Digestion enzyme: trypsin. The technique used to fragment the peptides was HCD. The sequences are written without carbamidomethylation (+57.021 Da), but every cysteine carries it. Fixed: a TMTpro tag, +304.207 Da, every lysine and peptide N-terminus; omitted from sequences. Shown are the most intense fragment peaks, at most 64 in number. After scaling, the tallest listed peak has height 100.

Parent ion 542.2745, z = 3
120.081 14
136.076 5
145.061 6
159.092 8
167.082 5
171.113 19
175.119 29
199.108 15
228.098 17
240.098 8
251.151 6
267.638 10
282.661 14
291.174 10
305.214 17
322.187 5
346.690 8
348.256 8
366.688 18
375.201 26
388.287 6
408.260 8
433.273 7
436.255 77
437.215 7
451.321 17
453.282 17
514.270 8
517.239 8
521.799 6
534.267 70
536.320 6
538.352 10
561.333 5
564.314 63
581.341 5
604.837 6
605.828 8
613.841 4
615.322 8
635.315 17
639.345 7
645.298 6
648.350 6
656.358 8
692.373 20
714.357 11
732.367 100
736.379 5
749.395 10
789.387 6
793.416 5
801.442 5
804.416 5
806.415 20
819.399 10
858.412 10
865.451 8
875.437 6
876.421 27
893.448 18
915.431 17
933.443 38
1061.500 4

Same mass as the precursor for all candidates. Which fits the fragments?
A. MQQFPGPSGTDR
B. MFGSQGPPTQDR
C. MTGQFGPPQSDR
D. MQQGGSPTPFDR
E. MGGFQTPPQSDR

D; MQQGGSPTPFDR.

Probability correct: 99%
Annotated peaks: {"175.119": "y1 +R", "437.215": "y3 +FD", "534.267": "y4 +P", "267.638": "y4++", "635.315": "y5 +T", "732.367": "y6 +P", "366.688": "y6++", "819.399": "y7 +S", "876.421": "y8 +G", "933.443": "y9 +G", "1061.500": "y10 +Q", "436.255": "b1 +M", "564.314": "b2 +Q", "692.373": "b3 +Q", "749.395": "b4 +G", "806.415": "b5 +G", "893.448": "b6 +S", "517.239": "y4-NH3", "714.357": "y6-H2O", "858.412": "y8-H2O", "915.431": "y9-H2O", "789.387": "b5-NH3", "875.437": "b6-H2O", "408.260": "a1", "536.320": "a2", "865.451": "a6", "145.061": "int GS", "171.113": "int PT-CO", "199.108": "int PT", "120.081": "imm(F)", "305.214": "cleaved tag"}